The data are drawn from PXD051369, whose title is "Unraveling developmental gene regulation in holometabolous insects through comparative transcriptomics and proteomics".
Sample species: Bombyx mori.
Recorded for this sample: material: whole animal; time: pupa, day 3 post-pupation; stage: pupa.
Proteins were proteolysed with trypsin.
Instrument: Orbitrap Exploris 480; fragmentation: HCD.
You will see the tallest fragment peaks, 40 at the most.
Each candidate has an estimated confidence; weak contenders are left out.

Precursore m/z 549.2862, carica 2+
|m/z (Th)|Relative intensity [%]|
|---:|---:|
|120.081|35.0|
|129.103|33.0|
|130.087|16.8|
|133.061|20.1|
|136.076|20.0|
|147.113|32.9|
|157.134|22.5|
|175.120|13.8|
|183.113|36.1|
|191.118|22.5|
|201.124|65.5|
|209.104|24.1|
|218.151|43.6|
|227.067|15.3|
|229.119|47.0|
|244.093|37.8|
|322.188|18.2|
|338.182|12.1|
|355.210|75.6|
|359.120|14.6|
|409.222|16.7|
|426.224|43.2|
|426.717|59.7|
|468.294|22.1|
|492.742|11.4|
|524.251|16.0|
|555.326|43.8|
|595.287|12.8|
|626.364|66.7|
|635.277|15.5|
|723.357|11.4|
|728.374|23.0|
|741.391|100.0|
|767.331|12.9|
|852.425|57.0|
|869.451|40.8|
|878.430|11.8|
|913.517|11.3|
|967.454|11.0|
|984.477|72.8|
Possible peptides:
1. LDQDASLHAK (secure, 99%)
Chemical formula: C46H76N14O17
Theoretical neutral mass: 1096.5513 Da
Error: +6.0 ppm
Explained intensity: 76%
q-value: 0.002
Species: Bombyx mori
Measured neutral mass: 1096.558 Da
Peak identities:
- y1-H2O+, 129.103
- y1-NH3+, 130.087
- y1+, 147.113
- a2+, 201.124
- internal-HA, 209.104
- y2+, 218.151
- b2+, 229.119
- internal-DQ, 244.093
- internal-LHA, 322.188
- y3-NH3+, 338.182
- y3+, 355.210
- internal-DQD, 359.120
- internal-ASLH, 409.222
- y8-H2O++, 426.224
- y8-NH3++, 426.717
- y4+, 468.294
- y9++, 492.742
- y5+, 555.326
- y6+, 626.364
- y7+, 741.391
- y8-NH3+, 852.425
- y8+, 869.451
- y9-NH3+, 967.454
- y9+, 984.477